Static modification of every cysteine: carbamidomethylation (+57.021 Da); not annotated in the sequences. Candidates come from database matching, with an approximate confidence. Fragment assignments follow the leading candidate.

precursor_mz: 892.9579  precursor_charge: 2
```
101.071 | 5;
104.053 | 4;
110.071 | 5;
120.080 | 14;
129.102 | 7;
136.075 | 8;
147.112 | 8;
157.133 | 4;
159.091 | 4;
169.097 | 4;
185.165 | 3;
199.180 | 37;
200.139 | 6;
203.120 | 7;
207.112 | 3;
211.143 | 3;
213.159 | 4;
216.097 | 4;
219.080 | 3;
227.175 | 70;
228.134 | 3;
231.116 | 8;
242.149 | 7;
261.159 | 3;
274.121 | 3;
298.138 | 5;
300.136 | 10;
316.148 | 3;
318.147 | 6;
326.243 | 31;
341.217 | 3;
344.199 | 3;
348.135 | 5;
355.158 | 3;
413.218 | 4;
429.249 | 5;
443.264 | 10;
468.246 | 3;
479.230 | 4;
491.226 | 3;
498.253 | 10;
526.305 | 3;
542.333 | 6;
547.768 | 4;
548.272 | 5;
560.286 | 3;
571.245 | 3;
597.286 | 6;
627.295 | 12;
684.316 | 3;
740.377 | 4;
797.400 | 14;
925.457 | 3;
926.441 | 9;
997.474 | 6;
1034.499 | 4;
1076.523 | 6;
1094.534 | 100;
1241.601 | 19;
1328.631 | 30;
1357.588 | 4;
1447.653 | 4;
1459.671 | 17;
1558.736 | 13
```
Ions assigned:
imm. M: 104.053
imm. F: 120.080
y1-H2O: 129.102
imm. Y: 136.075
y1: 147.112
int. PA: 169.097
int. IV-CO: 185.165
a2: 199.180
int. VM-CO: 203.120
int. IV: 213.159
int. MS: 219.080
b2: 227.175
int. VM: 231.116
int. PAE: 298.138
int. VMS-H2O: 300.136
int. VMS: 318.147
b3: 326.243
int. IVM: 344.199
int. PAEG: 355.158
int. PAEGI: 468.246
y4: 498.253
b5-H2O: 526.305
y10++: 547.768
y10++ M+1: 548.272
int. PAEGIE: 597.286
y5: 627.295
y6: 740.377
y7: 797.400
y8: 926.441
y9: 997.474
y10-H2O: 1076.523
y10: 1094.534
y11: 1241.601
y12: 1328.631
y13: 1459.671
y14: 1558.736
What it could be:
#1 IIVMSFPAEGIESTYK 99%
Mods: none | Calculated mass: 1783.9066 Da | From protein: Auxilin (LOC116302836, A0A6P8INY6) | Order not fixed by the main ion series: S13-Y15

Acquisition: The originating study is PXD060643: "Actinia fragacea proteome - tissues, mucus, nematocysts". This one is from Actinia fragacea. Sample conditions: material: nematocysts; extract: SDT buffer protein extract, trypsin digest. Protease for the digest: trypsin. Instrument for these spectra: Q Exactive HF.